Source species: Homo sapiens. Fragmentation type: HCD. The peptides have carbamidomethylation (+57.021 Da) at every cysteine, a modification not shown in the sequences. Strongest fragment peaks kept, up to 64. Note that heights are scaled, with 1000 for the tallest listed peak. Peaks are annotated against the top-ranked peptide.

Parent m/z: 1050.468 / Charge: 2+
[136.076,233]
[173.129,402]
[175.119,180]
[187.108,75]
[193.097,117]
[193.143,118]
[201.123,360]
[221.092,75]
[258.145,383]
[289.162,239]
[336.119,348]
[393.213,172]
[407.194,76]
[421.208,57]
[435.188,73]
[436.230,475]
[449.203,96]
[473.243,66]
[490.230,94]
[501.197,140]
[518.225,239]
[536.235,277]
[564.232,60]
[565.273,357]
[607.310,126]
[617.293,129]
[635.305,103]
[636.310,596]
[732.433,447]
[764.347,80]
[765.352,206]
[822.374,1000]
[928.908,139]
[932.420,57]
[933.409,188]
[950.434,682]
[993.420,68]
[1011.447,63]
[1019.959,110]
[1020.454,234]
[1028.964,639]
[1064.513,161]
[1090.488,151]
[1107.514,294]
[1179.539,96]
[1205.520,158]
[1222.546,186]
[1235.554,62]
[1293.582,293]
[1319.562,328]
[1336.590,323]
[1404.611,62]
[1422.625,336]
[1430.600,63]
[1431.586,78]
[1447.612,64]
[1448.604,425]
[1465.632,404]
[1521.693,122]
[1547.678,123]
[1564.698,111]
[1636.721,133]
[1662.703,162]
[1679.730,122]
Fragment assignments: 136.076 = Y immonium, 173.129 = a2, 175.119 = y1, 193.097 = internal GY-28, 201.123 = b2, 221.092 = internal GY, 258.145 = b3, 289.162 = y2, 336.119 = internal GYD, 393.213 = a4, 421.208 = b4, 435.188 = internal GYDV, 436.230 = y3, 449.203 = internal LGYD, 518.225 = b5-18, 536.235 = b5, 565.273 = y4, 607.310 = a6, 617.293 = b6-18, 635.305 = b6, 636.310 = y5, 764.347 = b7, 765.352 = y6, 822.374 = y7, 932.420 = y8-18, 933.409 = y8-17, 950.434 = y8, 993.420 = b9, 1090.488 = y9-17, 1107.514 = y9, 1205.520 = y10-17, 1222.546 = y10, 1319.562 = y11-17, 1336.590 = y11, 1448.604 = y12-17, 1465.632 = y12, 1547.678 = y13-17, 1564.698 = y13, 1662.703 = y14-17, 1679.730 = y14
Sequences that fit:
1. SLGYDVENDR[+0.9840]QGEAEFNR - near certain
Monoisotopic mass: 2098.9192 Da
From protein: Alpha-actinin-4 (ACTN4, O43707)
Species: Homo sapiens